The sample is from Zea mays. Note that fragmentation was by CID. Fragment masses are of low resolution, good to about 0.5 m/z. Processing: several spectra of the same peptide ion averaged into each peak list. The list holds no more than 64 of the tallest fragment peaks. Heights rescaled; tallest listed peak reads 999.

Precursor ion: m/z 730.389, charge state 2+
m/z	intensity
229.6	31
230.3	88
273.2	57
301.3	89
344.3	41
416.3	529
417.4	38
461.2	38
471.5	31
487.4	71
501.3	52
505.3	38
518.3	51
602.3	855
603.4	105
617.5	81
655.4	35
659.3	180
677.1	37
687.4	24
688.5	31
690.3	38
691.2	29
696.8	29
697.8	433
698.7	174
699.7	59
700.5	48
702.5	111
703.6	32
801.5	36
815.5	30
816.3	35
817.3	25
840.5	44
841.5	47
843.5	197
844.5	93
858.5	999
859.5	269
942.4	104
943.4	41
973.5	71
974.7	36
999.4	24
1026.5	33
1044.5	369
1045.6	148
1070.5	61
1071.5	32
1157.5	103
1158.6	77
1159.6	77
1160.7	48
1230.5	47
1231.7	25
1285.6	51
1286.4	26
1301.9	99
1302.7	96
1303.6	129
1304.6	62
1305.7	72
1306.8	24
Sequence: (tmt)-ADADGAIVGASGAR
Probability: 0.99
Competing matches: none
Formula: C57[13C]4H103N18[15N]O22 | Monoisotopic mass: 1458.7630 Da | Share of listed intensity explained: 73% | Bonds covered: 11 of 13 | Residues whose order the peaks leave open: A6-I7, G12-A13
Interpreted peaks: 273.2: a1, 301.3: b1, 416.3: b2, 417.4: b2 M+1, 461.2: y5, 501.3: y6-NH3, 518.3: y6, 602.3: b4, 603.4: b4 M+1, 617.5: y7, 659.3: b5, 702.5: a6, 801.5: y9, 815.5: a7, 840.5: y10-H2O, 841.5: y10-NH3, 843.5: b7, 844.5: b7 M+1, 858.5: y10, 859.5: y10 M+1, 942.4: b8, 943.4: b8 M+1, 973.5: y11, 974.7: y11 M+1, 999.4: b9, 1026.5: y12-H2O, 1044.5: y12, 1045.6: y12 M+1, 1070.5: b10, 1071.5: b10 M+1, 1157.5: b11, 1158.6: b11 M+1, 1159.6: y13, 1160.7: y13 M+1, 1285.6: b13, 1286.4: b13 M+1